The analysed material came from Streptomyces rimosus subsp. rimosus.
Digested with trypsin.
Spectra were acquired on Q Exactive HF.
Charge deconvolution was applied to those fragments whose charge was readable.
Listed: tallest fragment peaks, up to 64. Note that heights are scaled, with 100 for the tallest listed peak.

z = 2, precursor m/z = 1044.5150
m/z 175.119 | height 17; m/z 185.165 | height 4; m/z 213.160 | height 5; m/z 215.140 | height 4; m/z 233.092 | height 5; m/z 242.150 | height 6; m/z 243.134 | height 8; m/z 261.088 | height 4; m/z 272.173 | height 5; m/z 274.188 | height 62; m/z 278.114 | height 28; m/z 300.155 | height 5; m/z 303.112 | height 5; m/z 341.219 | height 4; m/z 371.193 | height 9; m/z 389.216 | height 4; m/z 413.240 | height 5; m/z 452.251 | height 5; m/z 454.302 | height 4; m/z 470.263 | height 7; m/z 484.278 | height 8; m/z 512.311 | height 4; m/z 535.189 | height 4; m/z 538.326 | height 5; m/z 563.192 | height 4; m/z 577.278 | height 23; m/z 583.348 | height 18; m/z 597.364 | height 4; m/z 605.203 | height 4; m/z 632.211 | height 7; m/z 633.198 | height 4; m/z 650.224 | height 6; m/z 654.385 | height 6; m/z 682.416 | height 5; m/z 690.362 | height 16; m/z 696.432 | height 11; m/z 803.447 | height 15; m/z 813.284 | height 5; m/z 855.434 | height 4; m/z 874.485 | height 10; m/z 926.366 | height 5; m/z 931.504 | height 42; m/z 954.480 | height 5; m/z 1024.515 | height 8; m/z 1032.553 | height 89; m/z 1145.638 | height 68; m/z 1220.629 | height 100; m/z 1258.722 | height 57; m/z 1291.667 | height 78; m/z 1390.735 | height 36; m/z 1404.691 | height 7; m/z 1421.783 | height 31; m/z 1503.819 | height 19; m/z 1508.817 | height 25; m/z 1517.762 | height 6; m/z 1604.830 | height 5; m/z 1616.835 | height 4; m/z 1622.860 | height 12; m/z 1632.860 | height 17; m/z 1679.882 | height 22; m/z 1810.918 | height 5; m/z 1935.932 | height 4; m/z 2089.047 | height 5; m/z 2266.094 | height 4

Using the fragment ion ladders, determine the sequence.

In neutral form, the 2+ precursor at m/z 1044.5150 has a mass of 2087.015 Da.

y series, reading in from the C-terminus, initial value water plus a proton (19.018):
y1 175.119: +156.101 = R
y2 274.188: +99.069 = V
y3 389.216: +115.028 = D
y5 577.278: +188.062 = a gap that may be G + M, or S + T (this step gives no order)
y6 690.362: +113.084 = L/I
y7 803.447: +113.085 = L/I
y8 874.485: +71.038 = A
y9 931.504: +57.019 = G
y10 1032.553: +101.049 = T
y11 1145.638: +113.085 = L/I
y12 1258.722: +113.084 = L/I
y13 1421.783: +163.061 = Y
y14 1508.817: +87.034 = S
y15 1622.860: +114.043 = N
y16 1679.882: +57.022 = G
y17 1810.918: +131.036 = M
Between the last y ion and the whole peptide (MH+): 277.10 = a gap that may be N + Y (this step gives no order)

So far the sequence reads [277.10 Da]MGNSYLLTGALL[188.062 Da]DVR, with masses in place of the unread parts. L is written for L/I.

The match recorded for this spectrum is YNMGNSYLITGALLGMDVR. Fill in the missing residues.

277.10 Da is YN, whose residues add up to 277.106.
188.062 Da is GM, whose residues add up to 188.062.
Its calculated mass is 2087.018 Da, and the precursor gives 2087.015.

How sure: 99%
Fragment assignments: 175.119 y1 | 274.188 y2 | 389.216 y3 | 577.278 y5 | 690.362 y6 | 803.447 y7 | 874.485 y8 | 931.504 y9 | 1032.553 y10 | 1145.638 y11 | 1258.722 y12 | 1421.783 y13 | 1508.817 y14 | 1622.860 y15 | 1679.882 y16 | 1810.918 y17 | 278.114 b2 | 954.480 y18-NH3++ | 261.088 b2-NH3 | 563.192 b5-NH3 | 650.224 b6-NH3 | 813.284 b7-NH3 | 926.366 b8-NH3 | 215.140 internal IT | 242.150 internal GAL | 303.112 internal NMG